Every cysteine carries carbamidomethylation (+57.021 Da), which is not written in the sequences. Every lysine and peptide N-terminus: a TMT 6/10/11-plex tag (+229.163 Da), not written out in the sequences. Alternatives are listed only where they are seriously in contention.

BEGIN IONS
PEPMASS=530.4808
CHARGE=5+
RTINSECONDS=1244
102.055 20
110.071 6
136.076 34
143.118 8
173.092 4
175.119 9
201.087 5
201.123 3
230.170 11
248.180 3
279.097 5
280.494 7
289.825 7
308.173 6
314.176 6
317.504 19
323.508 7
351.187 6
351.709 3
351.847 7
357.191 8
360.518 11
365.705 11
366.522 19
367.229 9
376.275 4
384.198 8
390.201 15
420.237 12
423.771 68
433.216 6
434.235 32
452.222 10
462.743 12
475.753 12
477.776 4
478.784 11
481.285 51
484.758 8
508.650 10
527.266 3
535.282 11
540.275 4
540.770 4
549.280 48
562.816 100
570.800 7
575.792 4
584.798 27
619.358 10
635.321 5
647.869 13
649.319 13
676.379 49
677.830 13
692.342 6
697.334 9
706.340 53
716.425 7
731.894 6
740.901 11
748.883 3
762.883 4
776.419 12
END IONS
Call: GTRGEHTEAEGGIYDISNKR (firm)
PTMs: only the fixed ones; Elemental formula: C106[13C]8H184N32[15N]2O38; Intensity explained: 81%; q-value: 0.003; Source protein: Arginine kinase (Q9NH48); Location: 310-329
Peak identities: 175.119 = y1+ | 367.229 = y4++ | 423.771 = y5++ | 481.285 = y6++ | 562.816 = y7++ | 619.358 = y8++ | 647.869 = y9++ | 676.379 = y10++ | 740.901 = y11++ | 776.419 = y12++ | 365.705 = b5++ | 434.235 = b6++ | 289.825 = b6+++ | 484.758 = b7++ | 323.508 = b7+++ | 549.280 = b8++ | 366.522 = b8+++ | 584.798 = b9++ | 390.201 = b9+++ | 649.319 = b10++ | 433.216 = b10+++ | 677.830 = b11++ | 452.222 = b11+++ | 706.340 = b12++ | 762.883 = b13++ | 716.425 = y4-NH3+ | 731.894 = y11-H2O++ | 357.191 = b5-NH3++ | 475.753 = b7-H2O++ | 540.275 = b8-H2O++ | 540.770 = b8-NH3++ | 575.792 = b9-H2O++ | 697.334 = b12-H2O++ | 173.092 = internal-EA-CO | 201.087 = internal-EA | 201.123 = internal-IS | 279.097 = internal-YD | 102.055 = immonium E | 110.071 = immonium H | 136.076 = immonium Y | 230.170 = tag ion

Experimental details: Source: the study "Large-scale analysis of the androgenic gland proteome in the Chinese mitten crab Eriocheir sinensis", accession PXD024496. The sample derives from Eriocheir sinensis. Experimental condition: material: androgenic gland. Protease: trypsin. Spectra from Q Exactive HF, fragmentation method HCD.